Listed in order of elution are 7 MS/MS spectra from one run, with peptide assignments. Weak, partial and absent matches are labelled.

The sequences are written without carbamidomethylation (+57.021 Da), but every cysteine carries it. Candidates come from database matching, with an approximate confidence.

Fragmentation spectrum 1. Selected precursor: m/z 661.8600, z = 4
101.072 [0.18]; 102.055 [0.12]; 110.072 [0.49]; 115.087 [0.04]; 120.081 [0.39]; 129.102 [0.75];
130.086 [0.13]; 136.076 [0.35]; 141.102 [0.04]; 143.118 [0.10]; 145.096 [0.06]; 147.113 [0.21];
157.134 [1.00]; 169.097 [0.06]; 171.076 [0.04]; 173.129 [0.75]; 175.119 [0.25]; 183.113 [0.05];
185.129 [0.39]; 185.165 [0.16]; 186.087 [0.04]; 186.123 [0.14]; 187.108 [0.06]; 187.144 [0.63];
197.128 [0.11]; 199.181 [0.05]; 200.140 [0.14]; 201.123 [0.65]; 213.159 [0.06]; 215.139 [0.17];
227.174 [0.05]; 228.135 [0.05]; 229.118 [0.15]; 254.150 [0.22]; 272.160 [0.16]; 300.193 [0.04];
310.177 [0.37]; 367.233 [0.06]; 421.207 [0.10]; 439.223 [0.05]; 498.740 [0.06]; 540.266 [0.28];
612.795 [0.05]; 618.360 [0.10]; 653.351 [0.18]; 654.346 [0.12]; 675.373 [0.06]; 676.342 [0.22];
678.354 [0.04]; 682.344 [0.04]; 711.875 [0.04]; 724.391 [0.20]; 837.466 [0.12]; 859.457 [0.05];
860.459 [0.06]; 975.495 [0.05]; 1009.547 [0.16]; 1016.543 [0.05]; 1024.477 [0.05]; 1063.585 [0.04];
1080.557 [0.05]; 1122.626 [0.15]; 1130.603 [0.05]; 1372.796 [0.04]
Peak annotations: y1 +K at 147.113; y2 +Y at 310.177; y3 +E at 439.223; y4 +T at 540.266; y5 +I at 653.351; y6 +A at 724.391; y7 +L at 837.466; y9 +TA at 1009.547; y10 +L at 1122.626; y11++ +I at 618.360; y12 +H at 1372.796; y19++ at 1080.557; b2 +AL at 185.129; b3 +S at 272.160; y1-H2O at 129.102; y1-NH3 at 130.086; y3-H2O at 421.207; b3-H2O at 254.150; b4-H2O at 367.233; b16-H2O++ at 859.457; a2 at 157.134; int(LS-CO) at 173.129; int(LS-H2O) at 183.113; int(IV-CO) at 185.165; int(LT-CO) at 187.144; int(LT-H2O) at 197.128; int(IL-CO) at 199.181; int(KA) at 200.140; int(LS) at 201.123; int(IV) at 213.159; int(LT) at 215.139; int(IL) at 227.174; int(VE) at 229.118; int(SIV) at 300.193; imm Q at 101.072; imm E at 102.055; imm H at 110.072; imm Y at 136.076
Ranked matches: {"ALSIVESEQDKAHILTALAITEYK via the M+1 peak": 0.65, "ALSIVESEQ(+0.98)DKAHILTALAITEYK": 0.20}
The extra dalton could be deamidation or an isotope peak.

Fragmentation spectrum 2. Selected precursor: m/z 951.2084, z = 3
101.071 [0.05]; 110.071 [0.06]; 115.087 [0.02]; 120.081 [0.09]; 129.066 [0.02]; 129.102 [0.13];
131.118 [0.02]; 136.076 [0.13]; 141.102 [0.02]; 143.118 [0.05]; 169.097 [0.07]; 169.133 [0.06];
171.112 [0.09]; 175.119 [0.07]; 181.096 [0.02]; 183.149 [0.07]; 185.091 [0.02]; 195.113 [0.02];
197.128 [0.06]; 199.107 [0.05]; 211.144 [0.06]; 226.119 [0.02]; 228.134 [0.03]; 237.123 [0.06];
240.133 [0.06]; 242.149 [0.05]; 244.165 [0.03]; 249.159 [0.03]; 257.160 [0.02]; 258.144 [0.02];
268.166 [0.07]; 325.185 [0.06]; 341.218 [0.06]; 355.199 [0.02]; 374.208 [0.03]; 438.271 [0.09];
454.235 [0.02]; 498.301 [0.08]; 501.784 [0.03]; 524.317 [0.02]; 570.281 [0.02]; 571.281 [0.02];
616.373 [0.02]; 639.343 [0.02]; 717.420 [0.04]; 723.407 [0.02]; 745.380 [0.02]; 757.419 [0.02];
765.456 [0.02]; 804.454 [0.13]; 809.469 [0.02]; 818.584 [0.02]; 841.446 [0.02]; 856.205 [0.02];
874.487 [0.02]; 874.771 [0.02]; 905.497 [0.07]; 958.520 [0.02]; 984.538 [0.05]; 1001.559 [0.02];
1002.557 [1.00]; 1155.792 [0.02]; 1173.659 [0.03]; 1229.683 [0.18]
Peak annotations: y1 +R at 175.119; y6 at 616.373; y7 +T at 717.420; y8 +S at 804.454; y9 +T at 905.497; y10 +P at 1002.557; y10++ at 501.784; y13 +GGI at 1229.683; b2 +LQ at 242.149; b4 +KQ at 498.301; b7 +PAV at 765.456; y10-H2O at 984.538; b6-NH3++ at 325.185; int(PA-CO) at 141.102; int(AV-CO) at 143.118; int(PA) at 169.097; int(AV) at 171.112; int(PT-H2O) at 181.096; int(PL-CO) at 183.149; int(SP) at 185.091; int(PT) at 199.107; int(PL) at 211.144; int(QP) at 226.119; int(IN) at 228.134; int(GLS-H2O) at 240.133; int(QK) at 257.160; int(GLS) at 258.144; int(PAV) at 268.166; int(AVGI) at 341.218; int(PLY) at 374.208; int(PAVGI) at 438.271; imm Q at 101.071; imm Y at 136.076
Ranked matches: {"LQKQPAVGINSPLYLGGIPTSTGLSALR": 0.90}

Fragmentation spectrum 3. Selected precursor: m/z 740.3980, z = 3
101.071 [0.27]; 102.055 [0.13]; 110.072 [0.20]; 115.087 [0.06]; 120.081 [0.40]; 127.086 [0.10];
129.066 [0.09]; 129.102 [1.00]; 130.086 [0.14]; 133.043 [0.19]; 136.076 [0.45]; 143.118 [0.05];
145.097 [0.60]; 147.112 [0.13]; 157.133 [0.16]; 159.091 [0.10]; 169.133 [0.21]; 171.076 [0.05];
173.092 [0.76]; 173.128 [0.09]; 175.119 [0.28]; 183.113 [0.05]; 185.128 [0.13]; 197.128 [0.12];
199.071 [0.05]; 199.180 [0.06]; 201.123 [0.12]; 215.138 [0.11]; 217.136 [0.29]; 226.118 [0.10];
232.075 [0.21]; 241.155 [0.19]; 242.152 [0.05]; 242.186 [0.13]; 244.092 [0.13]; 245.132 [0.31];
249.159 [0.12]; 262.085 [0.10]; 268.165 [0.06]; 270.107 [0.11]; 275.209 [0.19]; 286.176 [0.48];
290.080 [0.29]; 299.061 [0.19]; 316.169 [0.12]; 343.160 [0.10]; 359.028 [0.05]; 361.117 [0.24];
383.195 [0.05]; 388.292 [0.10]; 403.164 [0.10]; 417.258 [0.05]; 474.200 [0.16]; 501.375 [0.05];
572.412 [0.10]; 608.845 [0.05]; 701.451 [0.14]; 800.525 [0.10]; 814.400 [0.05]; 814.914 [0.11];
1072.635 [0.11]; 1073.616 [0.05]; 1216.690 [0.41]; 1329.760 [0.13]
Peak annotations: y1 +K at 147.112; y2 +K at 275.209; y3 +I at 388.292; y4 +L at 501.375; y5 +A at 572.412; y6 +E at 701.451; y7 +V at 800.525; y10 +SNA at 1072.635; y12 +GS at 1216.690; y12++ at 608.845; b2 +TA at 173.092; b3 +L at 286.176; y1-H2O at 129.102; y1-NH3 at 130.086; b3-H2O at 268.165; a2 at 145.097; int(ALM) at 316.169; int(ACE) at 361.117; int(CEI) at 403.164; int(LACE) at 474.200; imm E at 102.055; imm C(cam) at 133.043
Ranked matches: {"TALMLACEIGSSNAVEALIKK": 0.99}

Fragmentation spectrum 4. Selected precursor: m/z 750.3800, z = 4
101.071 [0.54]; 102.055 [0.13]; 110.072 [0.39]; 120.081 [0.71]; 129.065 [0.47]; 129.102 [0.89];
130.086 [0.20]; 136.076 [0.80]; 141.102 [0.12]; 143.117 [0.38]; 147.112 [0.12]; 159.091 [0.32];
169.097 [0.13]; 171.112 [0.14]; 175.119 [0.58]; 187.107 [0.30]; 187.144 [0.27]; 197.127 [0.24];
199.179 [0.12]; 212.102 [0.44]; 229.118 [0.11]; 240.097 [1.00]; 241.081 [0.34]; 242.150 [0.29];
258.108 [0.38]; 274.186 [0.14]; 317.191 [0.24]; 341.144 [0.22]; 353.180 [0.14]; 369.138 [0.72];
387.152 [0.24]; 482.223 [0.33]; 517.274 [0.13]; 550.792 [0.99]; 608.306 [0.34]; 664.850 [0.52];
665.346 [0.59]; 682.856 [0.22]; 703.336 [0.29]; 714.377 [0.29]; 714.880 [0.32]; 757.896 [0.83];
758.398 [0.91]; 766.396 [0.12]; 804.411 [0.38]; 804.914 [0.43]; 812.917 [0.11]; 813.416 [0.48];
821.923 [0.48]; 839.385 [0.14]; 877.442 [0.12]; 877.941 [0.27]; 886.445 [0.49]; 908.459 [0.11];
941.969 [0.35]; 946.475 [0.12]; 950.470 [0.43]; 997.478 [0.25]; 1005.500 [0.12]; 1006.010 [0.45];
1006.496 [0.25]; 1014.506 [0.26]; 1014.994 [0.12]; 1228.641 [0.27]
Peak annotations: y1 +R at 175.119; y3 +AA at 317.191; y5 +AE at 517.274; y7 +GE at 703.336; y10++ +QLR at 550.792; y11++ +D at 608.306; y12++ +L at 664.850; y13++ +V at 714.377; y14++ +S at 757.896; y15++ +Q at 821.923; y16++ +E at 886.445; y17++ +Q at 950.470; y18++ +Q at 1014.506; b2 +EQ at 258.108; b3 +E at 387.152; y15-H2O++ at 812.917; y15-NH3++ at 813.416; y16-H2O++ at 877.442; y16-NH3++ at 877.941; y17-NH3++ at 941.969; y18-H2O++ at 1005.500; y18-NH3++ at 1006.010; b2-H2O at 240.097; b2-NH3 at 241.081; b3-H2O at 369.138; b4-H2O at 482.223; b7-H2O at 839.385; a1 at 102.055; int(SV-H2O) at 169.097; int(SV) at 187.107; int(LD) at 229.118; int(LQ) at 242.150; imm Q at 101.071; y12++ iso1 at 665.346; y13++ iso1 at 714.880; y14++ iso1 at 758.398
Ranked matches: {"EQELQQTLQQEQSVLDQLRGEAEAAR via the M+1 peak": 0.90}

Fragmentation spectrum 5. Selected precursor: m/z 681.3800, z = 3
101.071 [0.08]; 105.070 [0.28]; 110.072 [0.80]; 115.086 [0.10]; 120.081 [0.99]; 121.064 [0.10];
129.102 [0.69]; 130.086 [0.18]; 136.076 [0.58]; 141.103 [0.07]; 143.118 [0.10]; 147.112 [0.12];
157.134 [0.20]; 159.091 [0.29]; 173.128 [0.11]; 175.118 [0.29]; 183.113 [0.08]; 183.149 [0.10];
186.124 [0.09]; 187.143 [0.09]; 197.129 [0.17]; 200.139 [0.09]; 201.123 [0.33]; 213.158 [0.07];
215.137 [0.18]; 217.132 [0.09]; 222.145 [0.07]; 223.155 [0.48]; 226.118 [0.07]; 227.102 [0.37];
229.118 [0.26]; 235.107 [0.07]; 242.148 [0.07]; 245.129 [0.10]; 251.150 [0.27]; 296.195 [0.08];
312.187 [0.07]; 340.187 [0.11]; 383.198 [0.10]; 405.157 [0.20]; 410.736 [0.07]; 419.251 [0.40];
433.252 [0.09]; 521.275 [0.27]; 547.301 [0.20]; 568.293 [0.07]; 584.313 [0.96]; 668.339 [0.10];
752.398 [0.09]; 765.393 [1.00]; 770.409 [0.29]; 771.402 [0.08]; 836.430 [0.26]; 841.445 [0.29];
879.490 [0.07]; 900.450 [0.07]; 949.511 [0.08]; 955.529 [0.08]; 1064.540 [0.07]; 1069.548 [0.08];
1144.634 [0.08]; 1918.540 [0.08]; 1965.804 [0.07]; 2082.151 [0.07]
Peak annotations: y1 +K at 147.112; y4 +CTL at 521.275; y5 +F at 668.339; y6 +P at 765.393; y6++ at 383.198; y7 +A at 836.430; y8 +L at 949.511; y9 +D at 1064.540; b2 +HI at 251.150; b5++ +KFP at 312.187; b6 +E at 752.398; b7++ +I at 433.252; b9++ +LD at 547.301; b14++ at 841.445; y1-H2O at 129.102; y1-NH3 at 130.086; a2 at 223.155; int(TL-CO) at 187.143; int(TL-H2O) at 197.129; int(LD-CO) at 201.123; int(TL) at 215.137; int(FP-CO) at 217.132; int(PE) at 227.102; int(LD) at 229.118; int(FP) at 245.129; int(PEI) at 340.187; int(PFC) at 405.157; int(PEILD) at 568.293; imm H at 110.072; imm F at 120.081
Ranked matches: {"HIKFPEILDLAPFCTLK": 0.99}

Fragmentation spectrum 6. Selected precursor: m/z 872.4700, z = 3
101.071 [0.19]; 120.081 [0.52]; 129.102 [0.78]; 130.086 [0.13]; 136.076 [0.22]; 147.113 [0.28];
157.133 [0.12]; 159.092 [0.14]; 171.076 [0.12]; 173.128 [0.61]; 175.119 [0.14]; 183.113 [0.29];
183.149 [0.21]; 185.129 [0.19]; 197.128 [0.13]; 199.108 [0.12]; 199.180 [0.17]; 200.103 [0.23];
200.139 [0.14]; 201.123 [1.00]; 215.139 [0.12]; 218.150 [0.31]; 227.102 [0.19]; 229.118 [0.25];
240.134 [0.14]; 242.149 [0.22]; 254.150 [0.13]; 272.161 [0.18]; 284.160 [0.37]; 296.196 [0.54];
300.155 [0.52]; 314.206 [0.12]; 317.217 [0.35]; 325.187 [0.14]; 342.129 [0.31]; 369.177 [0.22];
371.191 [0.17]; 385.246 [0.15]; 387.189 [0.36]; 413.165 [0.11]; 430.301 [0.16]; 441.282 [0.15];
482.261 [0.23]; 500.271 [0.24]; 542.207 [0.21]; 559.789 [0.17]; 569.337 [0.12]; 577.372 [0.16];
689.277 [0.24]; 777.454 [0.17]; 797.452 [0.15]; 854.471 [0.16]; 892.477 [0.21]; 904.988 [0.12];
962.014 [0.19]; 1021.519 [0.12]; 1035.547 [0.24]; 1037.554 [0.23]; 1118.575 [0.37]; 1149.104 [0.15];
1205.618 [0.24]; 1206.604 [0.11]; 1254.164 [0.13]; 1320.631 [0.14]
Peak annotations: y1 +K at 147.113; y2 +A at 218.150; y3 +V at 317.217; y4 +I at 430.301; y5 +F at 577.372; y7 +AE at 777.454; y8 +D at 892.477; y9 +E at 1021.519; y10 +P at 1118.575; y10++ at 559.789; y12 +DS at 1320.631; b2 +IS at 201.123; b3 +L at 314.206; b4 +A at 385.246; b5 +D at 500.271; b15++ at 797.452; y1-H2O at 129.102; y1-NH3 at 130.086; y2-H2O at 200.139; b2-H2O at 183.113; b3-H2O at 296.196; b5-H2O at 482.261; a2 at 173.128; int(LA-CO) at 157.133; int(LA) at 185.129; int(PE-CO) at 199.108; int(AQ) at 200.103; int(PE) at 227.102; int(DI) at 229.118; int(LQ) at 242.149; int(SLA-H2O) at 254.150; int(SLA) at 272.161; int(LAD) at 300.155; int(PED) at 342.129; int(ADIA) at 371.191; int(SLAD) at 387.189; int(PEDA) at 413.165; int(IAQK) at 441.282; int(PEDAE) at 542.207; int(PEDAEF) at 689.277; imm Q at 101.071; imm F at 120.081
Ranked matches: {"ISLADIAQKLQLDSPEDAEFIVAK via the M+1 peak": 0.85}

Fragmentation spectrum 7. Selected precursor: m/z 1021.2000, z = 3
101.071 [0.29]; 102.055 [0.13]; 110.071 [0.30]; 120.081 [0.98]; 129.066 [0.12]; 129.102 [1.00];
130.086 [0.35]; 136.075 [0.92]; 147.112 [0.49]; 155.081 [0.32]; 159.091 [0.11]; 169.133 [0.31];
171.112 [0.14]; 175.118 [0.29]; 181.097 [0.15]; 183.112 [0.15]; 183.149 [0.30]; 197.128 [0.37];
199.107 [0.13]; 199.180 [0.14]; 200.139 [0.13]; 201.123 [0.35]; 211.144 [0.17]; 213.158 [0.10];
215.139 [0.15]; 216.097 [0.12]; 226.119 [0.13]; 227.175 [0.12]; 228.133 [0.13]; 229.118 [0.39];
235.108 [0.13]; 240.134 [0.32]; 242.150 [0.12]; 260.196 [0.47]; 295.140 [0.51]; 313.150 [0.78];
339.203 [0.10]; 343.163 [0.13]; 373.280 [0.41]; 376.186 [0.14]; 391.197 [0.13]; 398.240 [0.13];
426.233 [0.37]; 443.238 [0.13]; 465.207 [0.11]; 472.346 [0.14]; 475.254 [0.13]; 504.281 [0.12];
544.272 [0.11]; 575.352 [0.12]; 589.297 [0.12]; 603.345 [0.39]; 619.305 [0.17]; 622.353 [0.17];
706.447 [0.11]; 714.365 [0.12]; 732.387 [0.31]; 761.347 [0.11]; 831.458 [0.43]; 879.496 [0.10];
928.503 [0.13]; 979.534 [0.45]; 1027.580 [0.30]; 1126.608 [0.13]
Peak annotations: y1 +K at 147.112; y2 +L at 260.196; y3 +I at 373.280; y4 +V at 472.346; y6 +AY at 706.447; y9 +TGD at 979.534; y10 +F at 1126.608; b2 +VE at 229.118; b4 +KF at 504.281; b5 +D at 619.305; b6 +L at 732.387; b7 +V at 831.458; b8 +P at 928.503; b9 +V at 1027.580; y1-H2O at 129.102; y1-NH3 at 130.086; y13-H2O++ at 714.365; b3-H2O at 339.203; a2 at 201.123; int(VP-CO) at 169.133; int(PT-CO) at 171.112; int(PT-H2O) at 181.097; int(VP) at 197.128; int(PT) at 199.107; int(IL-CO) at 199.180; int(LV) at 213.158; int(IL) at 227.175; int(AY) at 235.108; int(FDL) at 376.186; int(KFD) at 391.197; int(FDLV) at 475.254; imm E at 102.055; imm F at 120.081; imm Y at 136.075
Ranked matches: {"VEKFDLVPVPTN(+0.98)LYGDFFTGDAYVILK": 0.90, "VEKFDLVPVPTNLYGDFFTGDAYVILK via the M+1 peak": 0.05}
The extra dalton could be deamidation or an isotope peak.

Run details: organism=Homo sapiens. Proteome profiling of primary human endothelial cells and fibroblasts activated with interleukin 1-beta, fractionated into secreted, cytoplasmic and nuclear proteins and quantified label-free. This dataset holds the nuclear protein fraction of untreated (control) normal human dermal fibroblasts. Sample details: material: primary fibroblasts; treatment: untreated control; extract: nuclear protein fraction; method: LC-MS/MS Q Exactive, data-dependent, label-free. Proteins were cut into peptides with trypsin. For these spectra the fragmentation method was HCD.